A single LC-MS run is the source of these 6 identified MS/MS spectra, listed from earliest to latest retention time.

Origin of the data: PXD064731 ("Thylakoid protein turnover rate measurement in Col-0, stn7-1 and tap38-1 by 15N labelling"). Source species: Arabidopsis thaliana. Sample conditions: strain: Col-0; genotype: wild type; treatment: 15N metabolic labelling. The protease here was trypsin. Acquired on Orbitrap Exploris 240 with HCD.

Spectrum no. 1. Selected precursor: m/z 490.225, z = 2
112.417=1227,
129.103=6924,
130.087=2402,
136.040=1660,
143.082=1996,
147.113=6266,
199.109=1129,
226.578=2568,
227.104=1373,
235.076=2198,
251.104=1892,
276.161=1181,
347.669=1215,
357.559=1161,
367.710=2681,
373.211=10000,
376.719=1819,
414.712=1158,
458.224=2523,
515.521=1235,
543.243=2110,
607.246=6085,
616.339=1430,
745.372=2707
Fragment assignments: y1-H2O+ at 129.103, y1-NH3+ at 130.087, y1+ at 147.113, int(PE-CO) at 199.109, int(PE) at 227.104, b2+ at 235.076, y2+ at 276.161, y3+ at 373.211, b5-CH4SO+ at 543.243, b5+ at 607.246, y5+ at 616.339, y6+ at 745.372
Rank 1: SM[+15.9949]EKDPEK
Match probability: 0.99

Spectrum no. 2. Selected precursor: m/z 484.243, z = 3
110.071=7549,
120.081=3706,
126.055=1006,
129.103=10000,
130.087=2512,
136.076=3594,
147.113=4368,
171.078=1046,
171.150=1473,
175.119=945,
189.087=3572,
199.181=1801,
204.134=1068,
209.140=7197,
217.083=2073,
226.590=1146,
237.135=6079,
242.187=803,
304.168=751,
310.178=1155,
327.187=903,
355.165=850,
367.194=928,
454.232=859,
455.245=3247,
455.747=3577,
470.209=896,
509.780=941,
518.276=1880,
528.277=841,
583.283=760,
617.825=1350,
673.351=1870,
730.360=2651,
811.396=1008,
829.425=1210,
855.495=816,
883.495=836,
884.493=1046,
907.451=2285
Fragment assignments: y1-H2O+ at 129.103, y1-NH3+ at 130.087, y1+ at 147.113, a2+ at 189.087, b2+ at 217.083, y2-H2O+ at 242.187, y8++ at 509.780, y10++ at 617.825
Rank 1: SETDLEKQEMIK
Match probability: 0.90

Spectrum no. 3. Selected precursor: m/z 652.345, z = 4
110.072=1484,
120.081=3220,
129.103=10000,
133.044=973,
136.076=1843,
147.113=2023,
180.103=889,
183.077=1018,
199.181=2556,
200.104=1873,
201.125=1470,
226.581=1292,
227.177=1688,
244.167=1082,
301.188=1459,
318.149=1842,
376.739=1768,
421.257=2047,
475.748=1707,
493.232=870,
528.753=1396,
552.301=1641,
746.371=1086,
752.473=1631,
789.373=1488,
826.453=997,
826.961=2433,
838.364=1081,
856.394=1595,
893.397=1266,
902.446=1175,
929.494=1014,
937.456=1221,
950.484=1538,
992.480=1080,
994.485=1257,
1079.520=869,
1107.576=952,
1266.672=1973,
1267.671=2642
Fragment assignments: immonium H at 110.072, y1-H2O+ at 129.103, immonium C(cam) at 133.044, y1+ at 147.113, y2+ at 244.167, y3+ at 301.188, y7++ at 376.739, b4+ at 421.257, b10++ at 528.753, b5+ at 552.301, b15-NH3++ at 746.371, y7+ at 752.473, y17++ at 826.453, b8-H2O+ at 838.364, y13+ at 1266.672, y13+ isotope at 1267.671
Rank 1: HGLIMGC[+57.0215]SVTGVKPASGDSPLQLGPK
Match probability: 0.90

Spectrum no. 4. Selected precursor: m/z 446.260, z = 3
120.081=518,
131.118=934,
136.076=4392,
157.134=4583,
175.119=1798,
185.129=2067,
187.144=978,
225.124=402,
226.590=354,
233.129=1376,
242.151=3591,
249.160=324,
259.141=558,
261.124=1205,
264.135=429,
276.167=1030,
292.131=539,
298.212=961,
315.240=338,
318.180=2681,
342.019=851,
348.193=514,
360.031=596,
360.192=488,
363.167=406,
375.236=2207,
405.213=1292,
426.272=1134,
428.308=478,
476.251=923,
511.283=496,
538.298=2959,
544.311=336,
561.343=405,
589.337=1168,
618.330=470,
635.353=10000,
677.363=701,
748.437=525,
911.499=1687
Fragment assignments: immonium Y at 136.076, a2+ at 157.134, y1+ at 175.119, b2+ at 185.129, int(PY-CO) at 233.129, int(IQ) at 242.151, y2-NH3+ at 259.141, int(PY) at 261.124, int(QY-CO) at 264.135, y2+ at 276.167, int(QY) at 292.131, b3+ at 298.212, y5++ at 318.180, int(PYV) at 360.192, y3+ at 375.236, int(IQY) at 405.213, b4+ at 426.272, y8-H2O++ at 511.283, y4+ at 538.298, a5+ at 561.343, b5+ at 589.337, y5-NH3+ at 618.330, y5+ at 635.353, y6+ at 748.437, y7+ at 911.499
Rank 1: AIIQYLPYVTR
Match probability: 0.99

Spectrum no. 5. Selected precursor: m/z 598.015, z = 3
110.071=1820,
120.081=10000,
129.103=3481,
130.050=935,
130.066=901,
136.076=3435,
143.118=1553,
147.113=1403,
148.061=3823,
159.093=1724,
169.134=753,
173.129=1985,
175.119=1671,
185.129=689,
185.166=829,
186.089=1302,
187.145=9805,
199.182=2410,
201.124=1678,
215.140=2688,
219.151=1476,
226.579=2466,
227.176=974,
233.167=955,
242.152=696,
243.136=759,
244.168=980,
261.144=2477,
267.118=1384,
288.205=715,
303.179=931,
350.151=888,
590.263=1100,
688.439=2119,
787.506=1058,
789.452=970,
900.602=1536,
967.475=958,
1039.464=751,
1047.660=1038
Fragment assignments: immonium F at 120.081, y1-H2O+ at 129.103, y1+ at 147.113, a2+ at 187.145, b2+ at 215.140, y7+ at 688.439, y8+ at 787.506, y15++ at 789.452, y10+ at 1047.660
Rank 1: TLSSLDQFLVSVGAVKK
Match probability: 0.90

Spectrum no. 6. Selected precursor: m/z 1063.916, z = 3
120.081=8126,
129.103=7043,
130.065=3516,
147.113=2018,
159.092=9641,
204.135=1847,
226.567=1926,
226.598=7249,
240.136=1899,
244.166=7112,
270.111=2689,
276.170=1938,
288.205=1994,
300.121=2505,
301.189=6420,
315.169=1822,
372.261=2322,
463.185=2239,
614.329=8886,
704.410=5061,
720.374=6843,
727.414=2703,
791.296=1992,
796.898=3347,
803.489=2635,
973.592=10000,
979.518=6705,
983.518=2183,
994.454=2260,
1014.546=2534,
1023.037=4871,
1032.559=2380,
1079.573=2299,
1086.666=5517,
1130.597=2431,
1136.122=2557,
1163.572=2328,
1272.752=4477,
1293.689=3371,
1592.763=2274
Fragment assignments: immonium F at 120.081, y1-H2O+ at 129.103, y1+ at 147.113, immonium W at 159.092, b3-H2O+ at 240.136, y2+ at 244.166, int(FK) at 276.170, int(SLN) at 315.169, y3+ at 372.261, y6+ at 704.410, y7+ at 803.489, y9+ at 973.592, y17++ at 979.518, y18++ at 1023.037, b10+ at 1032.559, y19++ at 1079.573, y10+ at 1086.666, y20++ at 1136.122, y11+ at 1272.752
Rank 1: LGSFSLNSLLLSPSSNNWWLGLVGQFKPK
Match probability: 0.90
Likely co-fragmented peptide: C[+57.0215]FDLPSDYFQQLPNDLR, 2+, precursor 1064.49. Ions: y2+ at 288.205, y5+ at 614.329, y6+ at 727.414, y9+ at 1130.597, y13+ at 1592.763